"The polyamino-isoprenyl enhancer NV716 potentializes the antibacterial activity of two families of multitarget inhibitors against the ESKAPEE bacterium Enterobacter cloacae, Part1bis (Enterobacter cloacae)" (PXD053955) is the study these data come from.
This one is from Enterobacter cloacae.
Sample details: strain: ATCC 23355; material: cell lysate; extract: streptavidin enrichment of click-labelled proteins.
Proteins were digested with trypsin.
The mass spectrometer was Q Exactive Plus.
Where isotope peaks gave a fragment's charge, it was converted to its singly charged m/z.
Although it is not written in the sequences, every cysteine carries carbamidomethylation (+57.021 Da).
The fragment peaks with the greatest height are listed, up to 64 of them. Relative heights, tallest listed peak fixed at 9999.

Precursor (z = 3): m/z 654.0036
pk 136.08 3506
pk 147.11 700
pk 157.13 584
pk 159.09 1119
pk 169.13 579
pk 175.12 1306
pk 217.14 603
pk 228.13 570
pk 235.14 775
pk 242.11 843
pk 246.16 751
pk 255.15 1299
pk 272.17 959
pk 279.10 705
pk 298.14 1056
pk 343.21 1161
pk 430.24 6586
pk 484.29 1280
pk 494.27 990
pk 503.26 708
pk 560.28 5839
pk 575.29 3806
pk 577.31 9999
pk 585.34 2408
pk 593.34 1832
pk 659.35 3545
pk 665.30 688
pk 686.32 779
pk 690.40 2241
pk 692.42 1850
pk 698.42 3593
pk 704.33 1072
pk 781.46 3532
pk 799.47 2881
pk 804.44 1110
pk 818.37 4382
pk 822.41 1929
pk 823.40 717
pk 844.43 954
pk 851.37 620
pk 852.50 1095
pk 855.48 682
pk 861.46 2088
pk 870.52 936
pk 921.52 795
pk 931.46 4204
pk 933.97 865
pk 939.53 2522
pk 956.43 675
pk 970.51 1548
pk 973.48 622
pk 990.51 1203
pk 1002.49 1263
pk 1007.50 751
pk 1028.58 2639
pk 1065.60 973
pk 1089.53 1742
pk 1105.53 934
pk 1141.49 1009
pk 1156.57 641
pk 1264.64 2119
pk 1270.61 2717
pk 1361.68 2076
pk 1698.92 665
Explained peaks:
* 175.12 = y1
* 272.17 = y2
* 343.21 = y3
* 430.24 = y4
* 577.31 = y5
* 690.40 = y6
* 804.44 = y7
* 861.46 = y8
* 990.51 = y9
* 1105.53 = y10
* 494.27 = b4
* 593.34 = b5
* 692.42 = b6
* 855.48 = b7
* 970.51 = b8
* 1156.57 = b10
* 1270.61 = b11
* 255.15 = y2-NH3
* 560.28 = y5-NH3
* 844.43 = y8-NH3
* 973.48 = y9-NH3
* 228.13 = int(NL)
* 279.10 = int(YD)
* 136.08 = Imm-Y
Suggested sequence: DKHLVVYDEGNLFSAPR
How sure: confident
Lower-ranked matches: -
PTMs: none | Mass error: +2.0 ppm | Explained intensity: 45% | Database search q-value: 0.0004 | Neutral mass: 1958.989 Da | Residues the ladder does not order: D1-L4